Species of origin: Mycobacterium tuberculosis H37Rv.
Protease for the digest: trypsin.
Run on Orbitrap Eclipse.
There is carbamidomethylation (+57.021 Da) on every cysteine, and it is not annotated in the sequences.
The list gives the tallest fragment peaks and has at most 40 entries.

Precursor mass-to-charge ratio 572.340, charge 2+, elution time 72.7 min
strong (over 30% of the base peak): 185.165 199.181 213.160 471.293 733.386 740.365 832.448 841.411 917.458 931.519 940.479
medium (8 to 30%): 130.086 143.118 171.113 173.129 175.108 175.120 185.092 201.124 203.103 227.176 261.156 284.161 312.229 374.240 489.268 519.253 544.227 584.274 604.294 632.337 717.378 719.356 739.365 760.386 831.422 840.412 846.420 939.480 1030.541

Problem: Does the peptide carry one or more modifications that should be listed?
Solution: No reportable modification.

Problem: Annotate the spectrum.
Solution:
mz,ion
175.120,y1
519.253,y5
632.337,y6
733.386,y7
832.448,y8
931.519,y9
213.160,b2
312.229,b3
185.165,a2

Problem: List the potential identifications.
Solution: VLVVTLTGGER (99%)
Looks chimeric with: AVIGTAEQLASSDPGVAK, 3+, precursor 571.97. Ions: b2 171.113, y4 374.240, y5 471.293, y8 760.386, y9 831.422